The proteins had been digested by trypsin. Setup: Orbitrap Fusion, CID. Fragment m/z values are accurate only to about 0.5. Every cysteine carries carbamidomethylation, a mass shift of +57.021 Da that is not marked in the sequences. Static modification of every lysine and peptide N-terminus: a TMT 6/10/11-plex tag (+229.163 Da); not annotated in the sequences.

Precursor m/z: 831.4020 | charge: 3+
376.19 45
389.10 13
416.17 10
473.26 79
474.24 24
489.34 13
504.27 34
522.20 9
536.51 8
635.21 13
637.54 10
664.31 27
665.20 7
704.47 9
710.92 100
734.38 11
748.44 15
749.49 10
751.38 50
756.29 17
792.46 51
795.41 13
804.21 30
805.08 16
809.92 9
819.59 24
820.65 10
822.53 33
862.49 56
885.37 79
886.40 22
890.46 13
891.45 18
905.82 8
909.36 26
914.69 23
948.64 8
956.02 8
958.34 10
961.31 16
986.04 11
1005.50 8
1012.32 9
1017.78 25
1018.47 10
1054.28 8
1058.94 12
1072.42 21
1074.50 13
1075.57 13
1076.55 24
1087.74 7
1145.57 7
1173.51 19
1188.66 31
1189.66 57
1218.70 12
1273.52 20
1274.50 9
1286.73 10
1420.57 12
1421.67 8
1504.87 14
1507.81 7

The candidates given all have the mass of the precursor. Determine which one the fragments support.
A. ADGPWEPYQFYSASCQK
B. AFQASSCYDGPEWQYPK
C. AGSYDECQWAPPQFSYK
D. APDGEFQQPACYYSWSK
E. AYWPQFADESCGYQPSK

A, which is ADGPWEPYQFYSASCQK.

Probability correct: 99%
Interpreted peaks: y1 376.19, y2 504.27, y3 664.31, y4 751.38, y5 822.53, y6 909.36, y7 1072.42, y11^2 804.21, b2 416.17, b3 473.26, b5 756.29, b6 885.37, b8 1145.57, b9 1273.52, b9^2 637.54, b10 1420.57, b10^2 710.92, b11^2 792.46, b16^2 1058.94, y6-H2O 891.45, y11-H2O^2 795.41, b13-H2O^2 862.49, b14-H2O^2 905.82, b15-H2O^2 986.04, b3 13C 474.24, y3 13C 665.20, b6 13C 886.40, b9 13C 1274.50, b10 13C 1421.67